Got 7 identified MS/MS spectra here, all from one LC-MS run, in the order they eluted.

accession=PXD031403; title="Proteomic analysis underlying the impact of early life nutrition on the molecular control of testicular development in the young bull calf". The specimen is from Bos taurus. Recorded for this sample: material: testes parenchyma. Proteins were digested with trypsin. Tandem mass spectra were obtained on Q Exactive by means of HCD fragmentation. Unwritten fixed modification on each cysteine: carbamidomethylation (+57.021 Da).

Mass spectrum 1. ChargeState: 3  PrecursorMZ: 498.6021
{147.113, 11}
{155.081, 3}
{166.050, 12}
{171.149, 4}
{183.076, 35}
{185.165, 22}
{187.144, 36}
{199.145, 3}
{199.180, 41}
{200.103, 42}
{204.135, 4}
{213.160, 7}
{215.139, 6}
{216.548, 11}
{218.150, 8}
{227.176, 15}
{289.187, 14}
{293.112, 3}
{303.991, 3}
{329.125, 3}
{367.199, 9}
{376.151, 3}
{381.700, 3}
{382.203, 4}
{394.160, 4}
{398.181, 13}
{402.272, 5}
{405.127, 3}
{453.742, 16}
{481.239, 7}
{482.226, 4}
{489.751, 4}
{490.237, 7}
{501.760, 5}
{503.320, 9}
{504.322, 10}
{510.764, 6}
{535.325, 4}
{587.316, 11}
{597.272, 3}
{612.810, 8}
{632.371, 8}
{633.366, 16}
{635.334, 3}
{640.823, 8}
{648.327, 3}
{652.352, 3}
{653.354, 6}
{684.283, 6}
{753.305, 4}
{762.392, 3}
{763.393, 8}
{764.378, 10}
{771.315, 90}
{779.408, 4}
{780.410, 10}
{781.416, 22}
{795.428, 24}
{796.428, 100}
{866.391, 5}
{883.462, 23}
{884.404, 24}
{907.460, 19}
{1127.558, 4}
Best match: VVAPPEPEKEEAAK - 90%
Molecular formula: C66H108N16O23
Theoretical neutral mass: 1492.7773 Da
Neutral mass: 1492.784 Da
Annotated peaks:
{147.113, 11} <y1>
{155.081, 3} <?>
{166.050, 12} <?>
{171.149, 4} <a2>
{183.076, 35} <?>
{185.165, 22} <?>
{187.144, 36} <?>
{199.145, 3} <b2>
{199.180, 41} <?>
{200.103, 42} <?>
{204.135, 4} <?>
{213.160, 7} <?>
{215.139, 6} <?>
{216.548, 11} <?>
{218.150, 8} <y2>
{227.176, 15} <?>
{289.187, 14} <y3>
{293.112, 3} <?>
{303.991, 3} <?>
{329.125, 3} <?>
{367.199, 9} <?>
{376.151, 3} <?>
{381.700, 3} <?>
{382.203, 4} <?>
{394.160, 4} <?>
{398.181, 13} <?>
{402.272, 5} <?>
{405.127, 3} <?>
{453.742, 16} <?>
{481.239, 7} <?>
{482.226, 4} <?>
{489.751, 4} <?>
{490.237, 7} <?>
{501.760, 5} <?>
{503.320, 9} <?>
{504.322, 10} <?>
{510.764, 6} <?>
{535.325, 4} <?>
{587.316, 11} <?>
{597.272, 3} <?>
{612.810, 8} <y11++>
{632.371, 8} <?>
{633.366, 16} <?>
{635.334, 3} <?>
{640.823, 8} <?>
{648.327, 3} <y12++>
{652.352, 3} <?>
{653.354, 6} <?>
{684.283, 6} <?>
{753.305, 4} <?>
{762.392, 3} <?>
{763.393, 8} <?>
{764.378, 10} <?>
{771.315, 90} <?>
{779.408, 4} <?>
{780.410, 10} <?>
{781.416, 22} <?>
{795.428, 24} <?>
{796.428, 100} <?>
{866.391, 5} <?>
{883.462, 23} <?>
{884.404, 24} <?>
{907.460, 19} <?>
{1127.558, 4} <y10>

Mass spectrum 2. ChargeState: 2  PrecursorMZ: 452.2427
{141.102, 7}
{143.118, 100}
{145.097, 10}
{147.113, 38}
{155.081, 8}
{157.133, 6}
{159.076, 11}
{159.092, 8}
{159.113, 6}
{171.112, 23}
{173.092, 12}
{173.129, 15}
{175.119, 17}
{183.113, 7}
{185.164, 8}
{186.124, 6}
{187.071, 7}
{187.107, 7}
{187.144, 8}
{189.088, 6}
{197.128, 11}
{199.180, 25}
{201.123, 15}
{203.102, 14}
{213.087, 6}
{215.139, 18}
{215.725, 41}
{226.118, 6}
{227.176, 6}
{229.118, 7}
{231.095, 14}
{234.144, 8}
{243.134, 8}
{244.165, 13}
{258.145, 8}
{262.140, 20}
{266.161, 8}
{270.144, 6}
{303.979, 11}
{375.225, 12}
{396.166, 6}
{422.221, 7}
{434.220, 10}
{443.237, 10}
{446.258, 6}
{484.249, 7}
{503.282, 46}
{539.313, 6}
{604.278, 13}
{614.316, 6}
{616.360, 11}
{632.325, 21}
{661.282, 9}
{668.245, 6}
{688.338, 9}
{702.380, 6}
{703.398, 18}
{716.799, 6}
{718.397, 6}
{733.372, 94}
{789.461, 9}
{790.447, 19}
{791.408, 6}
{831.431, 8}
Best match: GITEGALDK - 99%
Molecular formula: C38H66N10O15
Theoretical neutral mass: 902.4709 Da
Neutral mass: 902.471 Da
Annotated peaks:
{141.102, 7} <?>
{143.118, 100} <a2>
{145.097, 10} <?>
{147.113, 38} <y1>
{155.081, 8} <?>
{157.133, 6} <?>
{159.076, 11} <int. EG-CO>
{159.092, 8} <?>
{159.113, 6} <?>
{171.112, 23} <b2>
{173.092, 12} <?>
{173.129, 15} <?>
{175.119, 17} <?>
{183.113, 7} <?>
{185.164, 8} <?>
{186.124, 6} <?>
{187.071, 7} <int. EG>
{187.107, 7} <?>
{187.144, 8} <int. IT-CO>
{189.088, 6} <?>
{197.128, 11} <int. IT-H2O>
{199.180, 25} <?>
{201.123, 15} <int. LD-CO>
{203.102, 14} <?>
{213.087, 6} <?>
{215.139, 18} <int. IT>
{215.725, 41} <?>
{226.118, 6} <?>
{227.176, 6} <?>
{229.118, 7} <int. LD>
{231.095, 14} <?>
{234.144, 8} <?>
{243.134, 8} <?>
{244.165, 13} <a3>
{258.145, 8} <?>
{262.140, 20} <y2>
{266.161, 8} <?>
{270.144, 6} <?>
{303.979, 11} <?>
{375.225, 12} <y3>
{396.166, 6} <?>
{422.221, 7} <?>
{434.220, 10} <?>
{443.237, 10} <prec-H2O++>
{446.258, 6} <y4>
{484.249, 7} <?>
{503.282, 46} <y5>
{539.313, 6} <?>
{604.278, 13} <?>
{614.316, 6} <y6-H2O>
{616.360, 11} <?>
{632.325, 21} <y6>
{661.282, 9} <?>
{668.245, 6} <?>
{688.338, 9} <?>
{702.380, 6} <?>
{703.398, 18} <?>
{716.799, 6} <?>
{718.397, 6} <?>
{733.372, 94} <y7>
{789.461, 9} <?>
{790.447, 19} <?>
{791.408, 6} <?>
{831.431, 8} <?>

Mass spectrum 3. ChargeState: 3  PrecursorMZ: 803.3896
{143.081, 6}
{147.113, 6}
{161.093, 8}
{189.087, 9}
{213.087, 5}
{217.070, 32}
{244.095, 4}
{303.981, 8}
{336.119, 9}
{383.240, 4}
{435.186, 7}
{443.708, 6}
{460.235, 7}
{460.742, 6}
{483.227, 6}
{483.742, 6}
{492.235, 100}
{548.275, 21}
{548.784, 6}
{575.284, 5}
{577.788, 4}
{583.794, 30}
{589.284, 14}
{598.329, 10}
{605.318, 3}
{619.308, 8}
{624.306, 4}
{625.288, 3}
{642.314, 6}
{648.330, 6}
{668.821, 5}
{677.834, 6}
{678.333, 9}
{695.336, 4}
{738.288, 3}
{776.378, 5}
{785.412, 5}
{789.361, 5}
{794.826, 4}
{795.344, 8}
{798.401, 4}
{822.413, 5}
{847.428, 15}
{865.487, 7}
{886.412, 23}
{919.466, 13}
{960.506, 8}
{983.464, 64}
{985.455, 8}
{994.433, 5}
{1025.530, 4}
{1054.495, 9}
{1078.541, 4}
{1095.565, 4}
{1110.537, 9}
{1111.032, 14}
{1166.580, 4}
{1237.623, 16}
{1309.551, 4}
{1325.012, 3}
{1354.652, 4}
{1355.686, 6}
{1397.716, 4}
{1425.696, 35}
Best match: STPDLLRDQQEAAPPGSM(+15.99)DHVK - 90%
Molecular formula: C100H162N30O37S
Theoretical neutral mass: 2407.1438 Da
Neutral mass: 2407.147 Da
Annotated peaks:
{143.081, 6} <int. AA>
{147.113, 6} <y1>
{161.093, 8} <a2>
{189.087, 9} <b2>
{213.087, 5} <int. PD>
{217.070, 32} <?>
{244.095, 4} <?>
{303.981, 8} <?>
{336.119, 9} <?>
{383.240, 4} <y3>
{435.186, 7} <?>
{443.708, 6} <y8++>
{460.235, 7} <y9-CH4SO++>
{460.742, 6} <?>
{483.227, 6} <y9-H2O++>
{483.742, 6} <?>
{492.235, 100} <y9++>
{548.275, 21} <?>
{548.784, 6} <?>
{575.284, 5} <?>
{577.788, 4} <b10++>
{583.794, 30} <?>
{589.284, 14} <?>
{598.329, 10} <?>
{605.318, 3} <?>
{619.308, 8} <?>
{624.306, 4} <?>
{625.288, 3} <?>
{642.314, 6} <b11++>
{648.330, 6} <?>
{668.821, 5} <b12-H2O++>
{677.834, 6} <b12++>
{678.333, 9} <b12++ isotope>
{695.336, 4} <?>
{738.288, 3} <?>
{776.378, 5} <?>
{785.412, 5} <?>
{789.361, 5} <y7>
{794.826, 4} <?>
{795.344, 8} <?>
{798.401, 4} <?>
{822.413, 5} <y8-CH4SO>
{847.428, 15} <?>
{865.487, 7} <?>
{886.412, 23} <y8>
{919.466, 13} <y9-CH4SO>
{960.506, 8} <?>
{983.464, 64} <y9>
{985.455, 8} <?>
{994.433, 5} <?>
{1025.530, 4} <?>
{1054.495, 9} <y10>
{1078.541, 4} <y20-CH4SO++>
{1095.565, 4} <?>
{1110.537, 9} <y20++>
{1111.032, 14} <y20++ isotope>
{1166.580, 4} <?>
{1237.623, 16} <?>
{1309.551, 4} <?>
{1325.012, 3} <?>
{1354.652, 4} <b12>
{1355.686, 6} <?>
{1397.716, 4} <?>
{1425.696, 35} <b13>

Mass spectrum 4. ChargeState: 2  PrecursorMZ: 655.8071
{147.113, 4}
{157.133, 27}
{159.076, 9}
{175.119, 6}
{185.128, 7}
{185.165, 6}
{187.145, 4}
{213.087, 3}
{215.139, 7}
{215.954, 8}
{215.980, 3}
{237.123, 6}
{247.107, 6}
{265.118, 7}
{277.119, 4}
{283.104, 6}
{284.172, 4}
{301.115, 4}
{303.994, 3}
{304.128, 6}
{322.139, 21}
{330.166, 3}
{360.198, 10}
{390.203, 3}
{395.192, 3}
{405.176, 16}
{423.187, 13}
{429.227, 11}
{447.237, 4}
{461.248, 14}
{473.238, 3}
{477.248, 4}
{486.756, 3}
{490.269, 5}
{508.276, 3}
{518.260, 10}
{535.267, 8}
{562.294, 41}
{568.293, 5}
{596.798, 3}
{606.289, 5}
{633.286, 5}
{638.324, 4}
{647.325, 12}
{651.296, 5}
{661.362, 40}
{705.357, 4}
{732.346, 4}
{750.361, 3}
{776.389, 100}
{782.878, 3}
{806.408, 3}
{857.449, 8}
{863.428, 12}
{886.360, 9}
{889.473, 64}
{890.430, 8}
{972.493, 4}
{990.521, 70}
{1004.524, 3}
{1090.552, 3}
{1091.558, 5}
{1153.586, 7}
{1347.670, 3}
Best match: EGNFGTVEGAMAK - 90%
Molecular formula: C55H87N15O20S
Theoretical neutral mass: 1309.5973 Da
Neutral mass: 1309.600 Da
Annotated peaks:
{147.113, 4} <y1>
{157.133, 27} <?>
{159.076, 9} <a2>
{175.119, 6} <?>
{185.128, 7} <?>
{185.165, 6} <?>
{187.145, 4} <?>
{213.087, 3} <?>
{215.139, 7} <?>
{215.954, 8} <?>
{215.980, 3} <?>
{237.123, 6} <?>
{247.107, 6} <?>
{265.118, 7} <?>
{277.119, 4} <?>
{283.104, 6} <b3-H2O>
{284.172, 4} <?>
{301.115, 4} <b3>
{303.994, 3} <?>
{304.128, 6} <?>
{322.139, 21} <?>
{330.166, 3} <?>
{360.198, 10} <?>
{390.203, 3} <?>
{395.192, 3} <y8-NH3++>
{405.176, 16} <?>
{423.187, 13} <?>
{429.227, 11} <?>
{447.237, 4} <?>
{461.248, 14} <?>
{473.238, 3} <?>
{477.248, 4} <y5>
{486.756, 3} <?>
{490.269, 5} <?>
{508.276, 3} <?>
{518.260, 10} <?>
{535.267, 8} <?>
{562.294, 41} <?>
{568.293, 5} <?>
{596.798, 3} <?>
{606.289, 5} <y6>
{633.286, 5} <?>
{638.324, 4} <?>
{647.325, 12} <?>
{651.296, 5} <?>
{661.362, 40} <?>
{705.357, 4} <y7>
{732.346, 4} <?>
{750.361, 3} <?>
{776.389, 100} <?>
{782.878, 3} <?>
{806.408, 3} <y8>
{857.449, 8} <?>
{863.428, 12} <y9>
{886.360, 9} <?>
{889.473, 64} <?>
{890.430, 8} <?>
{972.493, 4} <?>
{990.521, 70} <?>
{1004.524, 3} <?>
{1090.552, 3} <?>
{1091.558, 5} <?>
{1153.586, 7} <?>
{1347.670, 3} <?>

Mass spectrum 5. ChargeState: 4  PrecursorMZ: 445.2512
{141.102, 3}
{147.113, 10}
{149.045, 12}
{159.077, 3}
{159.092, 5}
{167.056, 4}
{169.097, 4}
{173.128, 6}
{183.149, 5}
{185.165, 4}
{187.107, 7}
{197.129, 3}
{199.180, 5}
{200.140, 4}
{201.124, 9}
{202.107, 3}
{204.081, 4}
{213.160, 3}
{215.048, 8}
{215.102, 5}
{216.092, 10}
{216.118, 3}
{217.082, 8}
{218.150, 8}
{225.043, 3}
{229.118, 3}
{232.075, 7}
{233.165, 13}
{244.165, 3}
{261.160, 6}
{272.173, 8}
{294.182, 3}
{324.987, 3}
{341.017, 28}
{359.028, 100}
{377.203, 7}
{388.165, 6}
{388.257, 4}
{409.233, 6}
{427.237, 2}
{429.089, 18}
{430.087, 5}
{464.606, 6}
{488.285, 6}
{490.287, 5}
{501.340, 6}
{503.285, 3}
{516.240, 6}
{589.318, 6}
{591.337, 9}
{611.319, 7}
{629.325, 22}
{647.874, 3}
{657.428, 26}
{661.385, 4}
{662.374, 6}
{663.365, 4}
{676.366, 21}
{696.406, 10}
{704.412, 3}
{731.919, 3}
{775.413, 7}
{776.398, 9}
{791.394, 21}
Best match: VTDAPIHITRDELVAK - 90%
Molecular formula: C78H132N22O25
Theoretical neutral mass: 1776.9734 Da
Neutral mass: 1776.976 Da
Annotated peaks:
{141.102, 3} <?>
{147.113, 10} <y1>
{149.045, 12} <?>
{159.077, 3} <?>
{159.092, 5} <?>
{167.056, 4} <?>
{169.097, 4} <?>
{173.128, 6} <a2>
{183.149, 5} <?>
{185.165, 4} <?>
{187.107, 7} <?>
{197.129, 3} <?>
{199.180, 5} <?>
{200.140, 4} <y2-H2O>
{201.124, 9} <b2>
{202.107, 3} <?>
{204.081, 4} <?>
{213.160, 3} <?>
{215.048, 8} <?>
{215.102, 5} <?>
{216.092, 10} <?>
{216.118, 3} <?>
{217.082, 8} <?>
{218.150, 8} <y2>
{225.043, 3} <?>
{229.118, 3} <?>
{232.075, 7} <?>
{233.165, 13} <?>
{244.165, 3} <?>
{261.160, 6} <?>
{272.173, 8} <?>
{294.182, 3} <?>
{324.987, 3} <?>
{341.017, 28} <?>
{359.028, 100} <?>
{377.203, 7} <?>
{388.165, 6} <?>
{388.257, 4} <?>
{409.233, 6} <?>
{427.237, 2} <?>
{429.089, 18} <?>
{430.087, 5} <?>
{464.606, 6} <y12+++>
{488.285, 6} <y13+++>
{490.287, 5} <?>
{501.340, 6} <?>
{503.285, 3} <?>
{516.240, 6} <?>
{589.318, 6} <?>
{591.337, 9} <y10++>
{611.319, 7} <?>
{629.325, 22} <?>
{647.874, 3} <y11++>
{657.428, 26} <?>
{661.385, 4} <?>
{662.374, 6} <?>
{663.365, 4} <?>
{676.366, 21} <?>
{696.406, 10} <y12++>
{704.412, 3} <?>
{731.919, 3} <y13++>
{775.413, 7} <?>
{776.398, 9} <?>
{791.394, 21} <?>
Probably mixed in: VDWLTEK, charge 2, m/z 445.73; its peaks: b2 = 215.102, y3 = 377.203, y4 = 490.287, y5 = 676.366, y6 = 791.394

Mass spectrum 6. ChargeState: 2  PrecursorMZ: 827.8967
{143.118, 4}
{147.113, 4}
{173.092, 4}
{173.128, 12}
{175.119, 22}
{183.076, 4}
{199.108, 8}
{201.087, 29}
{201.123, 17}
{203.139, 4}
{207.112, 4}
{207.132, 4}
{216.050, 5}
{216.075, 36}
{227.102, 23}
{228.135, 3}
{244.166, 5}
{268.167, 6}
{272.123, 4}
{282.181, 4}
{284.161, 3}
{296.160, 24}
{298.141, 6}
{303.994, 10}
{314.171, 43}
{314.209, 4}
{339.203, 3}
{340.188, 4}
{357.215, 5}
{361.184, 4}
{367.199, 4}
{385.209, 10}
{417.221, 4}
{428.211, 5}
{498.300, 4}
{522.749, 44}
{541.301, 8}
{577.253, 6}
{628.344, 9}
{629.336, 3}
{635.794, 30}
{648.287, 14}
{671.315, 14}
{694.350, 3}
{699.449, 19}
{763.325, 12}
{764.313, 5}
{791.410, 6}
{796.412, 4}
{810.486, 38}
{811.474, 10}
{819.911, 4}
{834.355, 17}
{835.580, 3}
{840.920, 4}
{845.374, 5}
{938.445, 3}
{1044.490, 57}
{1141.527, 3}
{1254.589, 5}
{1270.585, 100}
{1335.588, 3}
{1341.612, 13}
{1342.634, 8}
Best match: EALAPEPLADACGGGAR - 99%
Molecular formula: C68H111N21O25S
Theoretical neutral mass: 1653.7781 Da
Neutral mass: 1653.779 Da
Annotated peaks:
{143.118, 4} <?>
{147.113, 4} <?>
{173.092, 4} <a2>
{173.128, 12} <?>
{175.119, 22} <y1>
{183.076, 4} <b2-H2O>
{199.108, 8} <int. PE-CO>
{201.087, 29} <b2>
{201.123, 17} <?>
{203.139, 4} <?>
{207.112, 4} <?>
{207.132, 4} <?>
{216.050, 5} <?>
{216.075, 36} <?>
{227.102, 23} <int. PE>
{228.135, 3} <?>
{244.166, 5} <?>
{268.167, 6} <?>
{272.123, 4} <?>
{282.181, 4} <int. LAP>
{284.161, 3} <?>
{296.160, 24} <b3-H2O>
{298.141, 6} <int. APE>
{303.994, 10} <?>
{314.171, 43} <b3>
{314.209, 4} <?>
{339.203, 3} <?>
{340.188, 4} <int. EPL>
{357.215, 5} <a4>
{361.184, 4} <?>
{367.199, 4} <b4-H2O>
{385.209, 10} <b4>
{417.221, 4} <y5>
{428.211, 5} <?>
{498.300, 4} <?>
{522.749, 44} <y11++>
{541.301, 8} <?>
{577.253, 6} <y6>
{628.344, 9} <?>
{629.336, 3} <?>
{635.794, 30} <y13++>
{648.287, 14} <y7>
{671.315, 14} <y14++>
{694.350, 3} <?>
{699.449, 19} <?>
{763.325, 12} <?>
{764.313, 5} <?>
{791.410, 6} <?>
{796.412, 4} <?>
{810.486, 38} <?>
{811.474, 10} <?>
{819.911, 4} <?>
{834.355, 17} <y9>
{835.580, 3} <?>
{840.920, 4} <?>
{845.374, 5} <?>
{938.445, 3} <?>
{1044.490, 57} <y11>
{1141.527, 3} <?>
{1254.589, 5} <?>
{1270.585, 100} <y13>
{1335.588, 3} <?>
{1341.612, 13} <y14>
{1342.634, 8} <?>

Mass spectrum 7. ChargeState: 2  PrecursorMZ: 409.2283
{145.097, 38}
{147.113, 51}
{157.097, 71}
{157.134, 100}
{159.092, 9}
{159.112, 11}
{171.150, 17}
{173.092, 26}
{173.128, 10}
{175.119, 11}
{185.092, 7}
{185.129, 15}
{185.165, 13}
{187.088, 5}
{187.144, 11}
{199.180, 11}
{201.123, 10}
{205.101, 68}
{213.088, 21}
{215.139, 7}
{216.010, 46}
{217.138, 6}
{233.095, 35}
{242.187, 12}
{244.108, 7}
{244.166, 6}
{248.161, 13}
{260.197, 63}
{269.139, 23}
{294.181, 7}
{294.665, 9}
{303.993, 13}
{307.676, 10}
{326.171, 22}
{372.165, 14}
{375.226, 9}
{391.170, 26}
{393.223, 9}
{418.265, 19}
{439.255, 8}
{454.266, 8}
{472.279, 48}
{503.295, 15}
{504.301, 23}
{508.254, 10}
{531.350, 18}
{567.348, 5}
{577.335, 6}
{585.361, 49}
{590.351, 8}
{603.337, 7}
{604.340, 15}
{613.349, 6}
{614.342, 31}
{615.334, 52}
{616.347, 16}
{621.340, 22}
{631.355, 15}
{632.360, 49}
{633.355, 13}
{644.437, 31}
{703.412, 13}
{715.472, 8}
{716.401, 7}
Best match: TMLPDLK - 99%
Molecular formula: C36H64N8O11S
Theoretical neutral mass: 816.4415 Da
Neutral mass: 816.442 Da
Annotated peaks:
{145.097, 38} <?>
{147.113, 51} <y1>
{157.097, 71} <?>
{157.134, 100} <?>
{159.092, 9} <?>
{159.112, 11} <?>
{171.150, 17} <?>
{173.092, 26} <?>
{173.128, 10} <?>
{175.119, 11} <?>
{185.092, 7} <?>
{185.129, 15} <?>
{185.165, 13} <?>
{187.088, 5} <?>
{187.144, 11} <?>
{199.180, 11} <?>
{201.123, 10} <?>
{205.101, 68} <a2>
{213.088, 21} <?>
{215.139, 7} <?>
{216.010, 46} <?>
{217.138, 6} <?>
{233.095, 35} <b2>
{242.187, 12} <y2-H2O>
{244.108, 7} <?>
{244.166, 6} <?>
{248.161, 13} <?>
{260.197, 63} <y2>
{269.139, 23} <?>
{294.181, 7} <?>
{294.665, 9} <?>
{303.993, 13} <?>
{307.676, 10} <?>
{326.171, 22} <int. LPD>
{372.165, 14} <?>
{375.226, 9} <y3>
{391.170, 26} <?>
{393.223, 9} <?>
{418.265, 19} <?>
{439.255, 8} <int. LPDL>
{454.266, 8} <y4-H2O>
{472.279, 48} <y4>
{503.295, 15} <?>
{504.301, 23} <?>
{508.254, 10} <?>
{531.350, 18} <?>
{567.348, 5} <y5-H2O>
{577.335, 6} <?>
{585.361, 49} <y5>
{590.351, 8} <?>
{603.337, 7} <?>
{604.340, 15} <?>
{613.349, 6} <?>
{614.342, 31} <?>
{615.334, 52} <?>
{616.347, 16} <?>
{621.340, 22} <?>
{631.355, 15} <?>
{632.360, 49} <?>
{633.355, 13} <?>
{644.437, 31} <?>
{703.412, 13} <?>
{715.472, 8} <?>
{716.401, 7} <y6>